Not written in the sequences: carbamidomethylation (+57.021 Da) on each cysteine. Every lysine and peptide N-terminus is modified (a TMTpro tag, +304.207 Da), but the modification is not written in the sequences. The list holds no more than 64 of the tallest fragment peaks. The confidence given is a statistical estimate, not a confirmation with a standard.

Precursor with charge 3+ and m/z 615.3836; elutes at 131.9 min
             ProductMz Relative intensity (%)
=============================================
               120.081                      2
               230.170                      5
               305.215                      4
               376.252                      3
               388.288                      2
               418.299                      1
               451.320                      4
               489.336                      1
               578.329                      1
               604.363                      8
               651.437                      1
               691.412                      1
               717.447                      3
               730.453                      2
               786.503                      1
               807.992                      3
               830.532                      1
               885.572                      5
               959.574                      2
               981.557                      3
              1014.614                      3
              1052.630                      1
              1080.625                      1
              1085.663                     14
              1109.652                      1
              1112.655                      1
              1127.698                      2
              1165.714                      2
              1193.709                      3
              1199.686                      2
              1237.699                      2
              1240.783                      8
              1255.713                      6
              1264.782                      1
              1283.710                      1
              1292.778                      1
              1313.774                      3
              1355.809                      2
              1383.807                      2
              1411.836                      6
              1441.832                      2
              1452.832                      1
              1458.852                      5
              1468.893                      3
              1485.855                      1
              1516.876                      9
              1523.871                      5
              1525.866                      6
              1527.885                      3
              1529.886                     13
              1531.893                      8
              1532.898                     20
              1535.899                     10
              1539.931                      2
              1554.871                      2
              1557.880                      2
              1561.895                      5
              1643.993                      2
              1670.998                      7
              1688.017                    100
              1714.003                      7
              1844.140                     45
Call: ALDLIEVLVTK plus a sodium ion in place of a proton (+21.982 Da), site not determined, tentative
What each peak is: 451.320 = y1 | 651.437 = y3 | 1014.614 = y6 | 1127.698 = y7 | 1240.783 = y8 | 1355.809 = y9 | 1468.893 = y10 | 376.252 = b1 | 489.336 = b2 | 604.363 = b3 | 717.447 = b4 | 830.532 = b5 | 981.557 = b6 | 1080.625 = b7 | 1193.709 = b8 | 1292.778 = b9 | 1052.630 = a7 | 1165.714 = a8 | 1264.782 = a9 | 1844.140 = precursor | 305.215 = intact tag

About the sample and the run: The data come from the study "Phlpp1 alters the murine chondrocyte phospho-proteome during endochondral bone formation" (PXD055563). Sample: Mus musculus. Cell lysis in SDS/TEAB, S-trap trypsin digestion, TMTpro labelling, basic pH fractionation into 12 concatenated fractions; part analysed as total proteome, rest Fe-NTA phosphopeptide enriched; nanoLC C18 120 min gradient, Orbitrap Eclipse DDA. The sample: material: chondrocytes; extract: total protein (unenriched); fraction: 08. Cleavage enzyme: trypsin.